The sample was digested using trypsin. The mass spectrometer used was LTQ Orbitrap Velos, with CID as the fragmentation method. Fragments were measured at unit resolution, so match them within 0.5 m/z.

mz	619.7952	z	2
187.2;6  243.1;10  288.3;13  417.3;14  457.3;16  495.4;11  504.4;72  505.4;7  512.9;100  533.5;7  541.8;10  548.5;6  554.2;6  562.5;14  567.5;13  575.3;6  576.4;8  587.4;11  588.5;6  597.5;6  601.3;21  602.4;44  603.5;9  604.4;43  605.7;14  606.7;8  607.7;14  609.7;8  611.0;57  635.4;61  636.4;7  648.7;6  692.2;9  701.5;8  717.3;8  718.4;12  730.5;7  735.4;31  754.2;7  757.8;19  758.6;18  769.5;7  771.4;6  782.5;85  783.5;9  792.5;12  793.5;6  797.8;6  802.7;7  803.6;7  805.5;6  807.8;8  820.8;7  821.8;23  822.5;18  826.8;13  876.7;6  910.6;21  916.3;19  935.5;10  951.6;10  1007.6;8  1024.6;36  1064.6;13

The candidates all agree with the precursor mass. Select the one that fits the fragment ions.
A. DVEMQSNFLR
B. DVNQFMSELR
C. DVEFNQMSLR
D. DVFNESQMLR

Option B.

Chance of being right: 0.99
Fragment ions:
m/z 187.2: a2
m/z 288.3: y2
m/z 417.3: y3
m/z 457.3: b4
m/z 504.4: y4
m/z 505.4: y4 isotope
m/z 512.9: y8(2+)
m/z 562.5: y9(2+)
m/z 587.4: b5-NH3
m/z 604.4: b5
m/z 611.0: precursor-H2O(2+)
m/z 635.4: y5
m/z 636.4: y5 isotope
m/z 718.4: b6-NH3
m/z 735.4: b6
m/z 782.5: y6
m/z 783.5: y6 isotope
m/z 805.5: b7-NH3
m/z 822.5: b7
m/z 910.6: y7
m/z 1007.6: y8-NH3
m/z 1024.6: y8
m/z 1064.6: b9